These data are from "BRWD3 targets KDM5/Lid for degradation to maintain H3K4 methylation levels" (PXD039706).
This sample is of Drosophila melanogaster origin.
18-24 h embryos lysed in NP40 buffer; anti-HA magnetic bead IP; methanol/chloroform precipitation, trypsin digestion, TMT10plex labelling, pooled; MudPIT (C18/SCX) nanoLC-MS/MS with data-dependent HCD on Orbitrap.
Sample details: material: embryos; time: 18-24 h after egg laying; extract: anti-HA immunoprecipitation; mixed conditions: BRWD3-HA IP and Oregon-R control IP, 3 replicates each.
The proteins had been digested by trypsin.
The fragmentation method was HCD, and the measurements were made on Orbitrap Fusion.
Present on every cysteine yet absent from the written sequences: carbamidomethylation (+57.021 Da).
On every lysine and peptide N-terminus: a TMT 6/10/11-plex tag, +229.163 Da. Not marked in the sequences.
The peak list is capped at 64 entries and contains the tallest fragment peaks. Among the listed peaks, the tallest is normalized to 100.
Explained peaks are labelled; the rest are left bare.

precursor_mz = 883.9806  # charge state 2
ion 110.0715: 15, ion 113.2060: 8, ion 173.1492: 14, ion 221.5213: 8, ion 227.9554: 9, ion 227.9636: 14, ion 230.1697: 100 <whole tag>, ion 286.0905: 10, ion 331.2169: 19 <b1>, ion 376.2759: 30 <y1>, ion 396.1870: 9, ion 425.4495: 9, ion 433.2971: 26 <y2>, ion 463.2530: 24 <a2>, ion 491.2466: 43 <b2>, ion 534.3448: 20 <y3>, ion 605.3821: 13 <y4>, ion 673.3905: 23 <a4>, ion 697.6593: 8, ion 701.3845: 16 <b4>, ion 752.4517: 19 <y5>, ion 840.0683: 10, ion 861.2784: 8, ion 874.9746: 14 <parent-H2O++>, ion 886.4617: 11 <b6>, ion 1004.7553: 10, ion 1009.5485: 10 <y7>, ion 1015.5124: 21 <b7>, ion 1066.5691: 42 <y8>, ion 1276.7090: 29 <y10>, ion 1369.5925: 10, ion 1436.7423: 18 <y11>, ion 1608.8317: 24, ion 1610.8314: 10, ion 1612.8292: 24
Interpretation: TCPIGQEFATGK
ID confidence: 0.99
Modified residues: only the fixed ones
Chemical formula: C72[13C]8H129N17[15N]2O23S
Mass error: +1.6 ppm
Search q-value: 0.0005
Protein: Uninflatable, isoform C (uif, E1JHA6)
Order not fixed by the main ion series: P3-I4